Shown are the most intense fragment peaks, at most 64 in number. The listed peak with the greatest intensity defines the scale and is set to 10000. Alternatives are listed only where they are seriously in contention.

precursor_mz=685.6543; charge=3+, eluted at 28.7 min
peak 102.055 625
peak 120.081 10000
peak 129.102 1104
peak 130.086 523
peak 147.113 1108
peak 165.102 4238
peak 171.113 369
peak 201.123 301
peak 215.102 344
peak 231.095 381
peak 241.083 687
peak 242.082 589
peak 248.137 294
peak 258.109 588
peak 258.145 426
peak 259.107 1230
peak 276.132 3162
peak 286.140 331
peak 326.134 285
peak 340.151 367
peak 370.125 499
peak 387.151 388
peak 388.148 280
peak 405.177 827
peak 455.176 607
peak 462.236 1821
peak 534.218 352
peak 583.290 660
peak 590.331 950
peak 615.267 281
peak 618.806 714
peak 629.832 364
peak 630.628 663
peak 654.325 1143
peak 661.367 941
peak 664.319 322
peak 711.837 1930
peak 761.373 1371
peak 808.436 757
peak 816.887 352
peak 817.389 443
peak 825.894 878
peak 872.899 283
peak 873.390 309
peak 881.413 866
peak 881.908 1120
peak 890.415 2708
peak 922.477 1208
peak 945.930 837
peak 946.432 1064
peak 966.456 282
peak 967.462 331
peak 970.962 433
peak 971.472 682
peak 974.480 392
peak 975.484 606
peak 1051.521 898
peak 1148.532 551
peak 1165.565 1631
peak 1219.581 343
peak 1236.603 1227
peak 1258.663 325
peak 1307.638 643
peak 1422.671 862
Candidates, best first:
* FQEEVDAANENFAKWEK 99%
Theoretical neutral mass: 2053.9381 Da
Explained intensity: 69%
Backbone bonds with an ion: 14 of 16
Protein: Long-chain-fatty-acid--CoA ligase (Celly_2547, F0RIM0)
Protein's organism: Cellulophaga lytica
Order taken from the database: F1-Q2, W15-E16
Fragment ions:
* 120.081 = Imm-F
* 276.132 = b2
* 711.837 = y12(2+)
* 462.236 = y3
* 1165.565 = y9
* 761.373 = y13(2+)
* 259.107 = b2-NH3
* 1236.603 = y10
* 922.477 = y7
* 654.325 = y11(2+)
* 881.908 = y15-NH3(2+)
* 147.113 = y1
* 129.102 = y1-H2O
* 590.331 = y4
* 661.367 = y5
* 1051.521 = y8
* 825.894 = y14(2+)
* 1422.671 = y12
* 405.177 = b3
* 808.436 = y6
* 618.806 = y10(2+)
* 583.290 = y9(2+)
* 1307.638 = y11
* 102.055 = Imm-E
* 258.109 = QE internal
* 1148.532 = y9-NH3
* 130.086 = y1-NH3
* 817.389 = y14-H2O(2+) isotope
* 258.145 = y2-H2O
* 387.151 = QEE internal
* 534.218 = b4
* 816.887 = y14-H2O(2+)
* 215.102 = VD internal
* 1219.581 = y10-NH3
* 286.140 = VDA internal
* 248.137 = a2
* 388.148 = b3-NH3

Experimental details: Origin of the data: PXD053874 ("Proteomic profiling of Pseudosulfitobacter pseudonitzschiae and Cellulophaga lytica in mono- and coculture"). Species listed for the study: Cellulophaga lytica and Pseudosulfitobacter pseudonitzschiae. Conditions of this sample: material: cells from agar colonies; medium: RMAR agar (1.2% agar). Protease for the digest: trypsin. Mass spectrometer: Orbitrap Exploris 480. Fragmentation method: HCD.